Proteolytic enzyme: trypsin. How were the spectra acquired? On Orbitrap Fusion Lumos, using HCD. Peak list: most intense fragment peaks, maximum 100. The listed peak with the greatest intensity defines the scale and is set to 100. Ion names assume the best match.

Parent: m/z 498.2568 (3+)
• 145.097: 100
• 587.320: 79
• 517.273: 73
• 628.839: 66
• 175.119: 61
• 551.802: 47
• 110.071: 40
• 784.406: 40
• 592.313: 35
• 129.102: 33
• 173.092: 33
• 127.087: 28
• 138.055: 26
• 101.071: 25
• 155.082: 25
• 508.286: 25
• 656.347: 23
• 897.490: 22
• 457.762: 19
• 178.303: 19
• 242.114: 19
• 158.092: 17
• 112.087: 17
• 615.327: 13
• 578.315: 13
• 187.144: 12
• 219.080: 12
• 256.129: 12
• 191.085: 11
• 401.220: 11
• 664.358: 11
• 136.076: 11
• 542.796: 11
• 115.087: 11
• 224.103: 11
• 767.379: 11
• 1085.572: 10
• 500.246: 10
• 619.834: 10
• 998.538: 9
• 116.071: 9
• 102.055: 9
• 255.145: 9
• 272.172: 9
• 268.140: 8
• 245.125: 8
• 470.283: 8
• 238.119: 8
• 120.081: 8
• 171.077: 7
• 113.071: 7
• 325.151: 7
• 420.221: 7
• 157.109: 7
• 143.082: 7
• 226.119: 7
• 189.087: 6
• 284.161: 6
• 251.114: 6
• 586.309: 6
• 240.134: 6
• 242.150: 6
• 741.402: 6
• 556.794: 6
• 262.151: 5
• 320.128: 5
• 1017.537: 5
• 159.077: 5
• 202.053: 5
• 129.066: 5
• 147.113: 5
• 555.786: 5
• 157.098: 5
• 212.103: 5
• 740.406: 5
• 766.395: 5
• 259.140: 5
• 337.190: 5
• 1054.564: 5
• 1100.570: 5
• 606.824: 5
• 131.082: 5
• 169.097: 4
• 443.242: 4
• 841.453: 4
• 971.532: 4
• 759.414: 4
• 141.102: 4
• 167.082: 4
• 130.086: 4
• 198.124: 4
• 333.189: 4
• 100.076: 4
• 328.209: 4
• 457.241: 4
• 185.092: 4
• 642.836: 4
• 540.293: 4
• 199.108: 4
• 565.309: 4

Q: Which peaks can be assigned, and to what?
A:
imm(Q): 101.071
imm(R-NH3): 112.087
int AS-CO: 131.082
a2: 145.097
b2-H2O: 155.082
int PS-CO: 157.098
y1-H2O: 157.109
y1-NH3: 158.092
int AS: 159.077
int PS-H2O: 167.082
int ST-H2O: 171.077
b2: 173.092
y1: 175.119
int PS: 185.092
int ST: 189.087
int AM[+15.9949]-CO: 191.085
int AM[+15.9949]: 219.080
int LQ: 242.150
y2-NH3: 245.125
b3-CH4SO: 256.129
y5++: 259.140
y2: 262.151
b3: 320.128
y3: 333.189
y6++: 337.190
y7++: 401.220
y4: 420.221
y8++: 457.762
y5-NH3: 500.246
y9++: 508.286
y5: 517.273
y10-H2O++: 542.796
y10++: 551.802
y11-H2O++: 578.315
y11++: 587.320
y6-NH3: 656.347
y7-NH3: 784.406
y8-NH3: 897.490
y9-NH3: 998.538
y10-NH3: 1085.572

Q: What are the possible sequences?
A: TAM[+15.9949]ASTLQRPSASR
Confidence: secure, 99%
Alternatives: none close